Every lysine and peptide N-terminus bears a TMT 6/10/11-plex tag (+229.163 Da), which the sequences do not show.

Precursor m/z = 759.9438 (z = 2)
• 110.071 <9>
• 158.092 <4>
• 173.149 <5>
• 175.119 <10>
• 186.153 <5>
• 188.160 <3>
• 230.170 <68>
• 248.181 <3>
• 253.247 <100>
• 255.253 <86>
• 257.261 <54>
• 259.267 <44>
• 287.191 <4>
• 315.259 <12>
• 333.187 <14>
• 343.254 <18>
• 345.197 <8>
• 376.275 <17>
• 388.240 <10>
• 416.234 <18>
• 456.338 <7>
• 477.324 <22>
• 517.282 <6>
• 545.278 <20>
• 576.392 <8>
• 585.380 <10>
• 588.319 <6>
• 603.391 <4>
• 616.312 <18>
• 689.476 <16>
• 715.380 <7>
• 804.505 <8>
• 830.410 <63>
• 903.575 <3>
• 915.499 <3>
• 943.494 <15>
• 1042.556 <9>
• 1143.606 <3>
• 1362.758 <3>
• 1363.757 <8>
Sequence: GEEAVDLVTK
Match confidence: secure, 99%
Formula: C61[13C]8H117N13[15N]2O22
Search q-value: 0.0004
Organism: Pisum sativum
Observed mass: 1517.873 Da
Residues whose order the peaks leave open: none
Ion assignments:
- tag ion, 230.170
- b1, 287.191
- y1, 376.275
- a2, 388.240
- b2, 416.234
- y2, 477.324
- a3, 517.282
- b3, 545.278
- y3, 576.392
- a4, 588.319
- b4, 616.312
- y4, 689.476
- b5, 715.380
- y5, 804.505
- b6, 830.410
- y6, 903.575
- a7, 915.499
- b7, 943.494
- b8, 1042.556
- b9, 1143.606

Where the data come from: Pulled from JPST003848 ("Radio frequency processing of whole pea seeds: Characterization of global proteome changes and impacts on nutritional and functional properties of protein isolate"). Species of origin: Lathyrus oleraceus subsp. oleraceus. Conditions of this sample: material: seed protein isolate. enzyme=trypsin. Source instrument: Q Exactive.